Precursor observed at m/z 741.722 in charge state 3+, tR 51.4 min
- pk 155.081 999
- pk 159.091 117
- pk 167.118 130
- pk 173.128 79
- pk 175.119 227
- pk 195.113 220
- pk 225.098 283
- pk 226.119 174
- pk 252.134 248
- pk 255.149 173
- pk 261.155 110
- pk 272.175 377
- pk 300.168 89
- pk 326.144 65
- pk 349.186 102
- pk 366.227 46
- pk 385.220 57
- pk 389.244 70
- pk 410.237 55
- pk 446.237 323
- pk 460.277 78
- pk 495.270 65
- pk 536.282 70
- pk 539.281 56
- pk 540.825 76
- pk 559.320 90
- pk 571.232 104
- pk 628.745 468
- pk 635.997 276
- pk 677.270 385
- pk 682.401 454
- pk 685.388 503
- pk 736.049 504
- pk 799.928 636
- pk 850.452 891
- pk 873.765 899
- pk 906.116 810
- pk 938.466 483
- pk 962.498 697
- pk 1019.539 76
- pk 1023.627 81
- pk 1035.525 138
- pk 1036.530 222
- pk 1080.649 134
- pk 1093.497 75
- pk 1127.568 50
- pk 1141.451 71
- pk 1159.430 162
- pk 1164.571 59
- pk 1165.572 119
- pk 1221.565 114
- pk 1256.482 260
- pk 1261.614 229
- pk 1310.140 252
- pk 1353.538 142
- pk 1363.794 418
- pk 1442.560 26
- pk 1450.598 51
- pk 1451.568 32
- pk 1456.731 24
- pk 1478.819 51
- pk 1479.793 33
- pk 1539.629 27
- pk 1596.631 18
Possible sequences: {"WLSHTAAPQIEEEVSLTRR": 0.90}
Modified residues: none; Monoisotopic mass: 2222.1444 Da; Cleavages seen: 6 of 18; Protein match: Nuclear pore complex protein Nup98-Nup96 (Nup98, Q6PFD9); Position in protein: 1308-1326
Identified fragments: {"175.119": "y1", "366.227": "y6++", "495.270": "y8++", "799.928": "y14++", "850.452": "y15++", "962.498": "y17++", "300.168": "b2", "938.466": "b17-NH3++", "272.175": "a2", "736.049": "p-NH3+++", "326.144": "int. SHT", "410.237": "int. APQI", "159.091": "immonium W"}
Further peaks fit a co-eluting peptide: GPPPPPGDENREMDDPSVGPKIPQALEK [z=4] - b2 155.081, b3 252.134, b4 349.186, b5 446.237, y4 460.277, y6 685.388, y13 1363.794, y14 1478.819

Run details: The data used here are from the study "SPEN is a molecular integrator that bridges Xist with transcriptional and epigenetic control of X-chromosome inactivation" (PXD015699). The specimen is from Mus musculus. Sample details: material: nuclear extract; extract: GFP-trap immunoprecipitate. The protein sample was treated with trypsin for digestion. The fragmentation method was HCD, and the measurements were made on Q Exactive HF-X.